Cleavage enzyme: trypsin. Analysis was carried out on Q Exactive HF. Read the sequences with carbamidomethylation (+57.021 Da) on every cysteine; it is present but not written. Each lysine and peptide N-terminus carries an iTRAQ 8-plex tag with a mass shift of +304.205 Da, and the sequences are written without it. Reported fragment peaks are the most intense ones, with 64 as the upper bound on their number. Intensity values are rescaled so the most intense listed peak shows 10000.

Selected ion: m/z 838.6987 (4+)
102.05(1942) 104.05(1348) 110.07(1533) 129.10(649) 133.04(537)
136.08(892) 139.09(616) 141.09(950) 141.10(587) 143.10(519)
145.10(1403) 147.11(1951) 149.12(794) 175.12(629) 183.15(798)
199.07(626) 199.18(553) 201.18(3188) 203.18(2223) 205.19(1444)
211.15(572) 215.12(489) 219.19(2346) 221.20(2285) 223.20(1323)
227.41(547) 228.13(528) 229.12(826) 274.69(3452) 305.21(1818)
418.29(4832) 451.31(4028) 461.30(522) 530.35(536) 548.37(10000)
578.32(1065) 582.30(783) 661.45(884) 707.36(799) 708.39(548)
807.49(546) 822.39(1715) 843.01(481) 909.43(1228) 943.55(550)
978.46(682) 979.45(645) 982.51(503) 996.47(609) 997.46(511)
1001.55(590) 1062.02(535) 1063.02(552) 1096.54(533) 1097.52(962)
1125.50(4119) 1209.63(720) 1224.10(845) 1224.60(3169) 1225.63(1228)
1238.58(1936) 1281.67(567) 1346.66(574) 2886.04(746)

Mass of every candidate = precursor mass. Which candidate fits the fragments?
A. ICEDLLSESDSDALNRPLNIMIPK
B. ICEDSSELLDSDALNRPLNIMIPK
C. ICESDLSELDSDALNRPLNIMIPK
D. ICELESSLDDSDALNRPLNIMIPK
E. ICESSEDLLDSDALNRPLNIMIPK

Answer: B (ICEDSSELLDSDALNRPLNIMIPK).

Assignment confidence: confident
Explained peaks:
  102.05 Imm-E
  104.05 Imm-M
  133.04 Imm-C(cam)
  183.15 internal PL-CO
  211.15 internal PL
  228.13 internal LN
  229.12 internal LD
  274.69 y2(2+)
  305.21 intact tag
  418.29 b1
  451.31 y1
  548.37 y2
  578.32 b2
  661.45 y3
  707.36 b3
  822.39 b4
  909.43 b5
  943.55 y14(2+)
  978.46 b6-H2O
  996.47 b6
  1062.02 b16(2+)
  1125.50 b7
  1224.10 b19(2+)
  1238.58 b8